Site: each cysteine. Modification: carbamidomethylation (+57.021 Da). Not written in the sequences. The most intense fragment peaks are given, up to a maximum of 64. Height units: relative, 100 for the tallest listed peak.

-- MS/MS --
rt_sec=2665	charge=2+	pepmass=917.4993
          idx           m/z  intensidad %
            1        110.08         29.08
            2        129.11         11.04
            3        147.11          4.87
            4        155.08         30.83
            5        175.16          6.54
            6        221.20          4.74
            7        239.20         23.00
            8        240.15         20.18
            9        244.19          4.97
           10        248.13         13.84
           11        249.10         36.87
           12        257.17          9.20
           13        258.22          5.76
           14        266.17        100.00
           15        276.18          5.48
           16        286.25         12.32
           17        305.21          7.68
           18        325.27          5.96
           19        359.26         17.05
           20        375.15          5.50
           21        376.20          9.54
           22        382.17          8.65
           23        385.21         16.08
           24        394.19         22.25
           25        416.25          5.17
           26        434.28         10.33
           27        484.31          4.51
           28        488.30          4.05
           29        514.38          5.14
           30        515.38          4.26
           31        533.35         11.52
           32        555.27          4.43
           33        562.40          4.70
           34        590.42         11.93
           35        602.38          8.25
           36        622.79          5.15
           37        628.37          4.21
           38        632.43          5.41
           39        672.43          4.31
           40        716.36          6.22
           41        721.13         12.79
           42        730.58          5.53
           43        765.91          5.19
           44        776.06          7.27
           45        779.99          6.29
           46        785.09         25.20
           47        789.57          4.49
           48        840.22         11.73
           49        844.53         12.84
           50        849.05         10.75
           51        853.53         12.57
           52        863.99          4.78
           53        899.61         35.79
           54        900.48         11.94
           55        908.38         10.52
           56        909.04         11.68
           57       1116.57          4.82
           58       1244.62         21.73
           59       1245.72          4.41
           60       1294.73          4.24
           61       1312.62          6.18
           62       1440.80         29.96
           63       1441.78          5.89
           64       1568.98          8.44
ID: unassigned
Neutral mass: 1832.984 Da

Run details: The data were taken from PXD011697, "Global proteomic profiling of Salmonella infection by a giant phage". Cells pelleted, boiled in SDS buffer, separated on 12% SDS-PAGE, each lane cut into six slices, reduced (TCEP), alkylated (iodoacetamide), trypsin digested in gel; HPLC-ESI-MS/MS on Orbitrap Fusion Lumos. Sample conditions: organism: Salmonella enterica serovar Typhimurium; material: cells; medium: M9CA medium with glucose. Peptides were produced with trypsin as the protease. Instrument = Orbitrap Fusion Lumos. Fragment tolerance: 0.5 m/z.